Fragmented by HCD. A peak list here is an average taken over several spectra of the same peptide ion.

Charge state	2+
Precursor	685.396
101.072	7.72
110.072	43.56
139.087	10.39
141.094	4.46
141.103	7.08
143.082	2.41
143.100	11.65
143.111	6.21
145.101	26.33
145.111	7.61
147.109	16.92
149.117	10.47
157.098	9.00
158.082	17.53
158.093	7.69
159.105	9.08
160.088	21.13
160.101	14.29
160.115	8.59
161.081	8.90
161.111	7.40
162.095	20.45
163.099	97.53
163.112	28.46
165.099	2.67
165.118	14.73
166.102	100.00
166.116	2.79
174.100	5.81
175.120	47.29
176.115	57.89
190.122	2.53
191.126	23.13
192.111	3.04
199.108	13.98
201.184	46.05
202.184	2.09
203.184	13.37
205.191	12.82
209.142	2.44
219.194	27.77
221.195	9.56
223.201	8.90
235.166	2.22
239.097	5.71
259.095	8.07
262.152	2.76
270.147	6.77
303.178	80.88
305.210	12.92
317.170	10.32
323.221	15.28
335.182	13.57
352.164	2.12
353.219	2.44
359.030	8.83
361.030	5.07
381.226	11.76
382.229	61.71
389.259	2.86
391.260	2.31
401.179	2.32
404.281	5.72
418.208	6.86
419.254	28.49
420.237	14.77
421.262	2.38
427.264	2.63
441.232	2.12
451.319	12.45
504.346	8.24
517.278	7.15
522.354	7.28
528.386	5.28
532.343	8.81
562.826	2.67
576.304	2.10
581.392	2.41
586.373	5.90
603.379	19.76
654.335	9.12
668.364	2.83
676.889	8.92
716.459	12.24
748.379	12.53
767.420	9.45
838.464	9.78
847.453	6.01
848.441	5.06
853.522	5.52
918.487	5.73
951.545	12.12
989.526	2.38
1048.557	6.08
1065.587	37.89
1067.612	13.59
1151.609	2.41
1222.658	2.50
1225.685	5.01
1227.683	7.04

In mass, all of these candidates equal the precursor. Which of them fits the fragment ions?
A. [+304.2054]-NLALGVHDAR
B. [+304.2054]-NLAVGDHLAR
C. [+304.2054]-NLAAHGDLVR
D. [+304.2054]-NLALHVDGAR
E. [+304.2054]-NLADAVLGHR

Pick D, [+304.2054]-NLALHVDGAR.

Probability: 99%
Annotation: 175.120 [y1], 303.178 [y3], 418.208 [y4], 517.278 [y5], 654.335 [y6], 767.420 [y7], 838.464 [y8], 951.545 [y9], 419.254 [b1], 532.343 [b2], 603.379 [b3], 716.459 [b4], 853.522 [b5], 427.264 [b5^2], 1067.612 [b7], 562.826 [b8^2], 158.093 [y1-NH3], 401.179 [y4-NH3], 391.260 [a1], 504.346 [a2], 676.889 [parent-NH3^2], 352.164 [internal-HVD], 421.262 [internal-ALHV], 110.072 [immonium H], 305.210 [intact tag]